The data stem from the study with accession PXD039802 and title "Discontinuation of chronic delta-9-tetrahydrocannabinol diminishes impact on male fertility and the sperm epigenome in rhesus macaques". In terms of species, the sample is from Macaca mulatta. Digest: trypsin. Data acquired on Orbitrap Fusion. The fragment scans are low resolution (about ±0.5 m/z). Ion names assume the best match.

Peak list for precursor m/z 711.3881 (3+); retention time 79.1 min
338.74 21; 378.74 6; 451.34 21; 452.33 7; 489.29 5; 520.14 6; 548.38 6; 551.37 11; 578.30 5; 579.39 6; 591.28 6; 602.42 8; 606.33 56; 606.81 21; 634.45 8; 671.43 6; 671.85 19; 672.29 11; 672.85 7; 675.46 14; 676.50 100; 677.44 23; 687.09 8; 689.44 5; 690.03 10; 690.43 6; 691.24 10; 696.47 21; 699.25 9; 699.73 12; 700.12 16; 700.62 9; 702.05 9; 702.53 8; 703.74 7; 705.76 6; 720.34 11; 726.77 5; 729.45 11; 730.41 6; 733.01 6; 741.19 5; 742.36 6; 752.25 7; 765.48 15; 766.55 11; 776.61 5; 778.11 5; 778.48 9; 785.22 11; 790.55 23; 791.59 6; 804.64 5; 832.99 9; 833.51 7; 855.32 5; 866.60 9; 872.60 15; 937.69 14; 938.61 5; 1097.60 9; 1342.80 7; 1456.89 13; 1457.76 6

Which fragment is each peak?
451.34: y1
579.39: y2
676.50: y3
338.74: y3^2
790.55: y4
489.29: b2
602.42: b3
765.48: b4
866.60: b5
937.69: b6
1097.60: b7
606.33: b9^2
1342.80: b10
671.85: b10^2
1456.89: b11
675.46: y10-H2O^2
452.33: y1 M+1
677.44: y3 M+1
791.59: y4 M+1
938.61: b6 M+1
1457.76: b11 M+1

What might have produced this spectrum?
- (tmtpro)-LALYTAC(cam)GGMNPQK(tmtpro)	almost certain

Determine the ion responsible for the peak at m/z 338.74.
Peak at m/z 338.74, assigned y3^2: the last 3 residues (PQK), charge 2+.

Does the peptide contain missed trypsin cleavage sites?
None present.

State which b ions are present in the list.
b2, b3, b4, b5, b6, b7, b9, b10 and b11.